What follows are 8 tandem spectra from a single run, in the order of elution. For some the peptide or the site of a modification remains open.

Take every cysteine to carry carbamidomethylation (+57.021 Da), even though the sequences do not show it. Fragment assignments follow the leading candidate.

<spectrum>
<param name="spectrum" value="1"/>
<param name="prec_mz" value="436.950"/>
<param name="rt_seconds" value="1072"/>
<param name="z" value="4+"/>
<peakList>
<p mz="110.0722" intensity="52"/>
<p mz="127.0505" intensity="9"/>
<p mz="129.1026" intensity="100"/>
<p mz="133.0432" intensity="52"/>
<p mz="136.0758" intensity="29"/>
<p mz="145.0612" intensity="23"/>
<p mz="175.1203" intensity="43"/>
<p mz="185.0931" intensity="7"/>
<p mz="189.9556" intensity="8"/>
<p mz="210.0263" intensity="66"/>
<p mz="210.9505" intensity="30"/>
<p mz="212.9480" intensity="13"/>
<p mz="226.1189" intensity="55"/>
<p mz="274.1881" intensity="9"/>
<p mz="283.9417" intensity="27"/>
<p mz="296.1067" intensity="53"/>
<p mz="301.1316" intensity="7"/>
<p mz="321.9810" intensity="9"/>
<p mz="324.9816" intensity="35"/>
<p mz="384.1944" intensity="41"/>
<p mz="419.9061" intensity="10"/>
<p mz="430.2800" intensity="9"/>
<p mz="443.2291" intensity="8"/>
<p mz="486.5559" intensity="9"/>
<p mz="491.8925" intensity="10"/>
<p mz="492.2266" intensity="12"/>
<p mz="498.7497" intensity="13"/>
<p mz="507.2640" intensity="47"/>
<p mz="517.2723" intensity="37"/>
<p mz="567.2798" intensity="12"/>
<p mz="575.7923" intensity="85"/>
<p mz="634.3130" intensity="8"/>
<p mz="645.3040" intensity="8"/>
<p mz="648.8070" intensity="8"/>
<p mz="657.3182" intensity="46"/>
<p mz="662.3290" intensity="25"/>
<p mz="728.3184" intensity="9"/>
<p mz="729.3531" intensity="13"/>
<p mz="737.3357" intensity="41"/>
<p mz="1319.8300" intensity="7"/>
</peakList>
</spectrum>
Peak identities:
110.0722: immonium H
133.0432: immonium C(cam)
136.0758: immonium Y
145.0612: a2
175.1203: y1
274.1881: y2
301.1316: internal YH
384.1944: y9^3+
443.2291: y7^2+
491.8925: y11^3+
492.2266: y11^3+ 13C
498.7497: y8-NH3^2+
507.2640: y8^2+
517.2723: y4
567.2798: y9-NH3^2+
575.7923: y9^2+
648.8070: y10-NH3^2+
657.3182: y10^2+
729.3531: y6
737.3357: y11^2+
Rank 1: N(deam)GVCYHQRPDENVR
Probability: 98%
Alternative assignments: nothing close
Modifications: deamidation on N1

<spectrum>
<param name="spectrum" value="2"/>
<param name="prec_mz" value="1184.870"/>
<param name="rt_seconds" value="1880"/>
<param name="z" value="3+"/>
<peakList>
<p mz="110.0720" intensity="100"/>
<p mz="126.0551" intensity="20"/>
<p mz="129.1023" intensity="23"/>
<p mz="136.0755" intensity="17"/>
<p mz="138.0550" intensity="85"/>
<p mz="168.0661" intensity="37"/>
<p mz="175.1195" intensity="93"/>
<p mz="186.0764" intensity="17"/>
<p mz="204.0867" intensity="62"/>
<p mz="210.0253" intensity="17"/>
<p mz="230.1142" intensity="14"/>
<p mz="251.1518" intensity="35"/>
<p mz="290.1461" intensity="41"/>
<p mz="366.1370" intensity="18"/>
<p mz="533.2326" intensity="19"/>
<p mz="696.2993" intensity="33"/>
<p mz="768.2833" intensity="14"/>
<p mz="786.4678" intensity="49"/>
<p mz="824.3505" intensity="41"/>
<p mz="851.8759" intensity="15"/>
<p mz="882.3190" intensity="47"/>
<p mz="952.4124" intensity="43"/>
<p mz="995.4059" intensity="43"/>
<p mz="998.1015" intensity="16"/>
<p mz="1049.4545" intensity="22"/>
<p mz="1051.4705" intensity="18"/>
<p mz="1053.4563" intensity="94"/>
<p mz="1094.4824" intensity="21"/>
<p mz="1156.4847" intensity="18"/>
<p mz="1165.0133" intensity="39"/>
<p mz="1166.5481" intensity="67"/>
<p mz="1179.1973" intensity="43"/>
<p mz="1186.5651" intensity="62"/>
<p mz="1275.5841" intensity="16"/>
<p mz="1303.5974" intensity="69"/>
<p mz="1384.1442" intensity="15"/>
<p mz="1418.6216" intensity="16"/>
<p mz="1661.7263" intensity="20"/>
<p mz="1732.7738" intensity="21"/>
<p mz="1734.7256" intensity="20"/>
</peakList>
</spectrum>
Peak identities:
110.0720: immonium H
136.0755: immonium Y
175.1195: y1
230.1142: a2
251.1518: internal HL
290.1461: y2
533.2326: y4
696.2993: y5
768.2833: b7-NH3
824.3505: y6
851.8759: b15-H2O^2+
882.3190: b8-NH3
952.4124: y7
995.4059: b9-NH3
1049.4545: y17^2+
1053.4563: y8
1094.4824: b10-NH3
1166.5481: y9
1303.5974: y10
1384.1442: y23^2+
1418.6216: y11
1661.7263: y13
1732.7738: y14
Rank 1: QESSESHNIVITEHEVAQDDHLTQQYNEDR as its M+1 isotope
Probability: 90%
Alternative assignments: nothing close
Modifications: none

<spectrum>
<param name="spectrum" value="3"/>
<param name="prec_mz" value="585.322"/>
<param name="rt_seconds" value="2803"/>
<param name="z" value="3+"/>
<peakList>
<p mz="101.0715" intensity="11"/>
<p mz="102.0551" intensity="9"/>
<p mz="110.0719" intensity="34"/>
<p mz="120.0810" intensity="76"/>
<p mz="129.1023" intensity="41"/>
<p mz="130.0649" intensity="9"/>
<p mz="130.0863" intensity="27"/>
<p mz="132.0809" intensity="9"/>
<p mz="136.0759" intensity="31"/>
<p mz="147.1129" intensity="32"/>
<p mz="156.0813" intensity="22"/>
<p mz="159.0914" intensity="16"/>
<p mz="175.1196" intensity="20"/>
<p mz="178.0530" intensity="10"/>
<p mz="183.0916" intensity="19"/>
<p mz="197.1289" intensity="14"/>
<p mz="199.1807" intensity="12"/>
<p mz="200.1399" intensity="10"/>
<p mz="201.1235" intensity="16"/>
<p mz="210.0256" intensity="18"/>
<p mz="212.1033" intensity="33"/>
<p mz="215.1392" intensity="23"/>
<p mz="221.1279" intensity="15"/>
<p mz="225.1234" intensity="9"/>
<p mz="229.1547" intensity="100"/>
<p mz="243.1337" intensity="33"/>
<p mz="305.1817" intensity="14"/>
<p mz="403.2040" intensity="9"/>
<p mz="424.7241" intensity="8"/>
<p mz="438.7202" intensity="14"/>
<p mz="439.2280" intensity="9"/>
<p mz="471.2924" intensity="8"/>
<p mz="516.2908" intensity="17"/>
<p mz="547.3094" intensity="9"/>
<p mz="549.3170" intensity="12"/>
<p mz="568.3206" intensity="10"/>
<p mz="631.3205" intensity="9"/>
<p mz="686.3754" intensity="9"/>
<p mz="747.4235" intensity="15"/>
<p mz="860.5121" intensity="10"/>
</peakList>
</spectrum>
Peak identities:
102.0551: immonium E
110.0719: immonium H
129.1023: y1-H2O
130.0863: y1-NH3
147.1129: y1
159.0914: immonium W
200.1399: y2-H2O
201.1235: y2-NH3
305.1817: y3
403.2040: b6-H2O^2+
438.7202: b7-H2O^2+
547.3094: y5
747.4235: y7
860.5121: y8
Rank 1: (ac)-WKDLTHAISILESAK
Probability: 90%
Alternative assignments: nothing close
Modifications: acetylation on the N-terminus

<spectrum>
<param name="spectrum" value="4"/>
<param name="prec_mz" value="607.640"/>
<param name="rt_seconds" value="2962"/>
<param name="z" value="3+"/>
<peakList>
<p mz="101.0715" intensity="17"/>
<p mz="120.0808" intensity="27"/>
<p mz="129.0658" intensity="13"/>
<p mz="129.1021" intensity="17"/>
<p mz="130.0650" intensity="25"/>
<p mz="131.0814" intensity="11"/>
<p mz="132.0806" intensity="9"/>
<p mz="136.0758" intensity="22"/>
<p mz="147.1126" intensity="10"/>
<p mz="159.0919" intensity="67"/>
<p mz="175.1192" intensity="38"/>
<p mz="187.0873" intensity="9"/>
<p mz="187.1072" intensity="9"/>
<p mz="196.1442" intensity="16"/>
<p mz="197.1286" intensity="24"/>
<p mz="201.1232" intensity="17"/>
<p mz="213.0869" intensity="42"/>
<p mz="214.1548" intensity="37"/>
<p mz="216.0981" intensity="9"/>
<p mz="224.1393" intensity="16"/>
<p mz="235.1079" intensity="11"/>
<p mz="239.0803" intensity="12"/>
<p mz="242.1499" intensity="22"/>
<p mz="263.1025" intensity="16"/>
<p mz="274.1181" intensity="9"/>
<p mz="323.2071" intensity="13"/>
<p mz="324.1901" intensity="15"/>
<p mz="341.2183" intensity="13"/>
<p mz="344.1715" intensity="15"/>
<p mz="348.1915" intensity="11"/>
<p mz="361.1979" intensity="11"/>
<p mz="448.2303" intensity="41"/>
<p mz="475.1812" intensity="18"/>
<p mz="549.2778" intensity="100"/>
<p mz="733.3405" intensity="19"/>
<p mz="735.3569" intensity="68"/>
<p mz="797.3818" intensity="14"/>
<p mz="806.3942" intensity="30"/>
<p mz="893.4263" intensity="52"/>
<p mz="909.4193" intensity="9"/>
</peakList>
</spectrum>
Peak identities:
101.0715: a1
159.0919: immonium W
175.1192: y1
187.1072: internal VS
201.1232: internal LS
214.1548: a2
216.0981: internal SQ
224.1393: b2-H2O
242.1499: b2
274.1181: internal SW
323.2071: b3-H2O
324.1901: b3-NH3
341.2183: b3
344.1715: y2-NH3
361.1979: y2
448.2303: y3
549.2778: y4
735.3569: y5
797.3818: b8-NH3
806.3942: y6
893.4263: y7
Rank 1: QIVSSQNGLSAWTSWR as its M+1 isotope
Probability: 65%
Alternative assignments: QIVSSQN(deam)GLSAWTSWR (20%); anything else (15%)
Deamidation and a 13C precursor both add about 1 Da.

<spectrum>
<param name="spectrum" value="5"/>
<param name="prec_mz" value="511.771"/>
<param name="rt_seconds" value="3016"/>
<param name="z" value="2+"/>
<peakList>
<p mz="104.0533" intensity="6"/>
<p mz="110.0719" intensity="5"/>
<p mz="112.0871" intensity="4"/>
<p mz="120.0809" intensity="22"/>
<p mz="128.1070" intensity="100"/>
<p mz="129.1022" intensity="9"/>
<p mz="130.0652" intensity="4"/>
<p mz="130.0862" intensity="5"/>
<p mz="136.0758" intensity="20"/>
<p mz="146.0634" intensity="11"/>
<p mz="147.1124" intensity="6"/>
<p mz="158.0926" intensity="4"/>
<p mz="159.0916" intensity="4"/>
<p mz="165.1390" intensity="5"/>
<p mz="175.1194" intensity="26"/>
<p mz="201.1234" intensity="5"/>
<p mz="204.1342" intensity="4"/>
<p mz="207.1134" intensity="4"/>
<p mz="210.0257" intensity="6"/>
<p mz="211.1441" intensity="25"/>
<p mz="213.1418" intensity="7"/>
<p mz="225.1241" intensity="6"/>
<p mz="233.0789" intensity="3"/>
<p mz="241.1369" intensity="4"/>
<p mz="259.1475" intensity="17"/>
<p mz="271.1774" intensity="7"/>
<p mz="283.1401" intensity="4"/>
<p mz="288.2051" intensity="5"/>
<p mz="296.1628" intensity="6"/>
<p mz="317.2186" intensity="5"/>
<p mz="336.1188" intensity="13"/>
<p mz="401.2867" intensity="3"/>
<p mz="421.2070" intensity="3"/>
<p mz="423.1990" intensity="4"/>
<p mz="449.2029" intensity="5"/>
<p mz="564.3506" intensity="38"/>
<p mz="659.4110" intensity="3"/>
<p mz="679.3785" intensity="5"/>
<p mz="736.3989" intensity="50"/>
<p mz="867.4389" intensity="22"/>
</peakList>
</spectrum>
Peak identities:
104.0533: immonium M
112.0871: immonium R-NH3
128.1070: a1
136.0758: immonium Y
158.0926: y1-NH3
175.1194: y1
259.1475: a2
271.1774: y2-NH3
288.2051: y2
336.1188: internal GDY
401.2867: y3
449.2029: internal GDYL
564.3506: y4
679.3785: y5
736.3989: y6
867.4389: y7
Rank 1: (ac)-LMGDYLLR
Probability: 99%
Alternative assignments: nothing close
Modifications: acetylation on the N-terminus

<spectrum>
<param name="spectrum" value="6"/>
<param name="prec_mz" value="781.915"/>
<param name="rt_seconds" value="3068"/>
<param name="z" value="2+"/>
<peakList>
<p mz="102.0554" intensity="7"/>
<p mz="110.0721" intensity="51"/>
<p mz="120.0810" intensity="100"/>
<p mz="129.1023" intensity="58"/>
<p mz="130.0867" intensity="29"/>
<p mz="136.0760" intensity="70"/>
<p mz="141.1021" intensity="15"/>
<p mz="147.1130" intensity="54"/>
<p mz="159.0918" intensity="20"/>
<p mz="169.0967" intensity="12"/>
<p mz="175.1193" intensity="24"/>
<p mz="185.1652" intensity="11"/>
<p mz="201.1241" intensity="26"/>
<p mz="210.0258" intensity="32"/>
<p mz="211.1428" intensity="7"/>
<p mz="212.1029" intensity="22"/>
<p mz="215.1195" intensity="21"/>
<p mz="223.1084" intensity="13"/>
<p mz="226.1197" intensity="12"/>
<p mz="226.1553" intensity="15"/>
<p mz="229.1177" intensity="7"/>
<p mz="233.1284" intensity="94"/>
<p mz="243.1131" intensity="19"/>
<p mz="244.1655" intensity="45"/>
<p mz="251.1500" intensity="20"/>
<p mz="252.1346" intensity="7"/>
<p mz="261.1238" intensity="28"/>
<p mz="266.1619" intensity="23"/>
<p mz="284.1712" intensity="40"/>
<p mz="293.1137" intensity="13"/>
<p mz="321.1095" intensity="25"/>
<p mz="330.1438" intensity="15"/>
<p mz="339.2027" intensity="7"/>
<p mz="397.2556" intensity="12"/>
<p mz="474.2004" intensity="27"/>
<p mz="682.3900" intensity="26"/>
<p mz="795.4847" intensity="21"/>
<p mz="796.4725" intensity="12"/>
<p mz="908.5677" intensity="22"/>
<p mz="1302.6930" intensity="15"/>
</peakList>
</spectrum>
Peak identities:
102.0554: immonium E
110.0721: immonium H
120.0810: immonium F
129.1023: y1-H2O
130.0867: y1-NH3
136.0760: immonium Y
147.1130: y1
201.1241: internal EV-CO
229.1177: internal EV
233.1284: a2
243.1131: b2-H2O
251.1500: internal LH
261.1238: b2
266.1619: y2-H2O
284.1712: y2
330.1438: b3-H2O
397.2556: y3
474.2004: b5-H2O
682.3900: y6
795.4847: y7
908.5677: y8
1302.6930: y12
Rank 1: (ac)-AFSSGYLLGEVLHK
Probability: 99%
Alternative assignments: nothing close
Modifications: acetylation on the N-terminus

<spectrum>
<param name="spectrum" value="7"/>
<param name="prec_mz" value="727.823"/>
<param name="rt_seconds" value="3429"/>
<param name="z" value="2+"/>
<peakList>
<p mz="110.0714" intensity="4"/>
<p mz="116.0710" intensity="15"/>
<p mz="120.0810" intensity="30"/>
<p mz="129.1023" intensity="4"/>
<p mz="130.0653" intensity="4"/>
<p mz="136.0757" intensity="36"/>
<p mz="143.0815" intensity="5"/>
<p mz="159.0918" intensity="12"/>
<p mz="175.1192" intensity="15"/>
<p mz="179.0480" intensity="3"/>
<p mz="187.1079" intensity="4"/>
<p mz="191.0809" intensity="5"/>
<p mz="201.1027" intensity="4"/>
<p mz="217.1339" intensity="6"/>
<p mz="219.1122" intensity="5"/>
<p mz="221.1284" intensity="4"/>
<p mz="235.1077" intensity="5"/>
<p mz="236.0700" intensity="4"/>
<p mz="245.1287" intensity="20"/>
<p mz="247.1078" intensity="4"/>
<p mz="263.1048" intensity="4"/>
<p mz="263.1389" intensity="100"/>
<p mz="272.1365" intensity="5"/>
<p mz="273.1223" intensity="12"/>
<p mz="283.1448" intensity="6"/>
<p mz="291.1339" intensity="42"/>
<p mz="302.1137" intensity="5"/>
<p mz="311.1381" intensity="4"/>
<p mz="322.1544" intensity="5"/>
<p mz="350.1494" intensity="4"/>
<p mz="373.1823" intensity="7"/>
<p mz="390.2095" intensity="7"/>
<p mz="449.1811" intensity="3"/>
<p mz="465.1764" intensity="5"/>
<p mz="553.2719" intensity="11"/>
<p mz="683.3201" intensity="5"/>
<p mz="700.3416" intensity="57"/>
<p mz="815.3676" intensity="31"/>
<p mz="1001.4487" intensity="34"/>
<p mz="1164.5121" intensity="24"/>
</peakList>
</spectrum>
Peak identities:
116.0710: a1
120.0810: immonium F
136.0757: immonium Y
159.0918: immonium W
175.1192: y1
235.1077: internal DF-CO
263.1048: internal DF
263.1389: a2
272.1365: y2-NH3
273.1223: b2-H2O
283.1448: internal FY-CO
291.1339: b2
302.1137: internal WD
311.1381: internal FY
322.1544: internal YW-CO
350.1494: internal YW
373.1823: y3-NH3
390.2095: y3
449.1811: internal WDF
465.1764: internal YWD
553.2719: y4
683.3201: y5-NH3
700.3416: y5
815.3676: y6
1001.4487: y7
1164.5121: y8
Rank 1: (ac)-TFYWDFYTNR
Probability: 99%
Alternative assignments: nothing close
Modifications: acetylation on the N-terminus

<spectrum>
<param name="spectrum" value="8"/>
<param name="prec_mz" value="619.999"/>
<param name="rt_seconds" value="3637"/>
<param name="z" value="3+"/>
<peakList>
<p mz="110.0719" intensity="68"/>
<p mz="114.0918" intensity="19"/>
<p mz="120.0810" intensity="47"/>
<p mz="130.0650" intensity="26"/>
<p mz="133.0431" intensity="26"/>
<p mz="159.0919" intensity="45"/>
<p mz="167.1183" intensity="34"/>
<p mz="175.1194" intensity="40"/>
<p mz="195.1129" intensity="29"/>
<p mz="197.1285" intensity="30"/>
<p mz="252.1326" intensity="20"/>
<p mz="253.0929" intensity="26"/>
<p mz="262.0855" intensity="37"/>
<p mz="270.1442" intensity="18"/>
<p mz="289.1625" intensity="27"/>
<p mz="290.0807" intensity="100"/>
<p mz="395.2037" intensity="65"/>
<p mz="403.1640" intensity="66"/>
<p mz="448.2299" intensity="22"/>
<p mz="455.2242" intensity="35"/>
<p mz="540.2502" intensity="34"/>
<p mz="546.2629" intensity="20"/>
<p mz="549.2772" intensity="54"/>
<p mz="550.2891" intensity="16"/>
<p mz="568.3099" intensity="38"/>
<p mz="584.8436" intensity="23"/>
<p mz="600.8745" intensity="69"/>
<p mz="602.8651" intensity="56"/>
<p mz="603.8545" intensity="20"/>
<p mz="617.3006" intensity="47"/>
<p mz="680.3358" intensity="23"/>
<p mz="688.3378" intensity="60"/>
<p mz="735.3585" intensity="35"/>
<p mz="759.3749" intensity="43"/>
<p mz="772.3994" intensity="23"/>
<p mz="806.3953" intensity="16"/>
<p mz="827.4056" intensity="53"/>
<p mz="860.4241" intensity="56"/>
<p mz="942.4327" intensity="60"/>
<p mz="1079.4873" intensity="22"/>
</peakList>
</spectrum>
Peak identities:
114.0918: a1
120.0810: immonium F
175.1194: y1
252.1326: b2-H2O
270.1442: b2
289.1625: y3
455.2242: b4
546.2629: y5
568.3099: b5
617.3006: y6
688.3378: y7
759.3749: y8
772.3994: b7
860.4241: y9
Rank 1: (ac)-VQGQLFGILTAAAQEGGR
Probability: 99%
Alternative assignments: nothing close
Modifications: acetylation on the N-terminus

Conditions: The sample originates from Homo sapiens. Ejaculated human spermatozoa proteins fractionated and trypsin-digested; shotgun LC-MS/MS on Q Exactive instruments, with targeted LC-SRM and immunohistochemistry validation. The peptides result from digestion with trypsin. Ion dissociation was performed by HCD.